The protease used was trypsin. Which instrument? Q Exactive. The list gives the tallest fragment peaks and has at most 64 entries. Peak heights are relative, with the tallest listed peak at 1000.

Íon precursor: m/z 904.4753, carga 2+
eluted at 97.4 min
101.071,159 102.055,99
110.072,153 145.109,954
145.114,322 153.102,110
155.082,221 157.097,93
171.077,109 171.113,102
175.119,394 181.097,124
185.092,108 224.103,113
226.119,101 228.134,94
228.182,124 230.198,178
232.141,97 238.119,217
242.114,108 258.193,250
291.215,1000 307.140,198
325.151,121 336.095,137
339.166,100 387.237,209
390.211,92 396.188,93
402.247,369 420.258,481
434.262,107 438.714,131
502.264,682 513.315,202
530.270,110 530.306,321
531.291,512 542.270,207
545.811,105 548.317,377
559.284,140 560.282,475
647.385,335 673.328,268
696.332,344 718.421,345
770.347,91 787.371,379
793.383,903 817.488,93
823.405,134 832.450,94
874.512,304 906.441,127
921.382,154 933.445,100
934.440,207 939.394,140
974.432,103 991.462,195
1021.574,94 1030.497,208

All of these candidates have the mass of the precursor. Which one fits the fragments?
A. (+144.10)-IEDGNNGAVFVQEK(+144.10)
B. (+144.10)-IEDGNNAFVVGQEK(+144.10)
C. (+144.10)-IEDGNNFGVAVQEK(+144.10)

(C)
b and y ions matched in the spectrum: 11 for A, 10 for B and 16 for C.

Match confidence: firm
Peak assignments:
- y1, 291.215
- y2, 420.258
- y3, 548.317
- y4, 647.385
- y5, 718.421
- y6, 817.488
- y7, 874.512
- y8, 1021.574
- b1, 258.193
- b2, 387.237
- b3, 502.264
- b4, 559.284
- b5, 673.328
- b6, 787.371
- b7, 934.440
- b8, 991.462
- y2-H2O, 402.247
- y3-H2O, 530.306
- y3-NH3, 531.291
- b6-NH3, 770.347
- b8-NH3, 974.432
- a1, 230.198
- a7, 906.441
- internal-GV, 157.097
- internal-VA, 171.113
- internal-VQ, 228.134
- Q immonium, 101.071
- E immonium, 102.055
- whole tag, 145.109